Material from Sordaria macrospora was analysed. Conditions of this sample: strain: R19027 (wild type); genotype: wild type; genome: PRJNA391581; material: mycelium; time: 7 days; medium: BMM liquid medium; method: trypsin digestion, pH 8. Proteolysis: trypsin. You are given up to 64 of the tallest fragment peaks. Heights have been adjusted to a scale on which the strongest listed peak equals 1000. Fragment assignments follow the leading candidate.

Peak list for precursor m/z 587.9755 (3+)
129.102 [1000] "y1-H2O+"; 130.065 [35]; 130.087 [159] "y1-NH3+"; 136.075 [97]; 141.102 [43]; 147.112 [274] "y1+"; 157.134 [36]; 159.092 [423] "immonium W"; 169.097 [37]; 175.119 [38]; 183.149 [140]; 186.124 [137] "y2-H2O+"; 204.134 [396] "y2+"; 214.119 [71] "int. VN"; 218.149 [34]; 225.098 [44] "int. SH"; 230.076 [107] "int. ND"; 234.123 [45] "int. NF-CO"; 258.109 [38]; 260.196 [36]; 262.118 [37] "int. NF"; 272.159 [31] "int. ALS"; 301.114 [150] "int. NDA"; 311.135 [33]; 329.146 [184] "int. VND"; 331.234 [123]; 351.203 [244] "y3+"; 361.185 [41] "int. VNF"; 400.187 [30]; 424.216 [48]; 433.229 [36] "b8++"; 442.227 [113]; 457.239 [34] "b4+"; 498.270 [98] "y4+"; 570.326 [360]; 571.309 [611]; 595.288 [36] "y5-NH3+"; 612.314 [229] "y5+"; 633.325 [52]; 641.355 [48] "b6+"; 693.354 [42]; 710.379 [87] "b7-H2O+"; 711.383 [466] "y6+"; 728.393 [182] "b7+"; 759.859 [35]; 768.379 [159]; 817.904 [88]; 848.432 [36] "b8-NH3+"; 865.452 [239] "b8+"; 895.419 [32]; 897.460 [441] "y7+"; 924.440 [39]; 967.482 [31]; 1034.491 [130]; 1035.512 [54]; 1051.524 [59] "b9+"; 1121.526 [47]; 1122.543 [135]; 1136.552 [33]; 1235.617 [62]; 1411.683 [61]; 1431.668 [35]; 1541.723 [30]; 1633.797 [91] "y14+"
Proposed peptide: KVNDALSHWVNFFGK, 99%
Modifications: none | Formula: C83H120N22O21 | Calculated mass: 1760.8998 Da | Cleavages seen: 11 of 14 | Precursor neutral mass: 1760.905 Da | Order taken from the database: V2-D4, A5-L6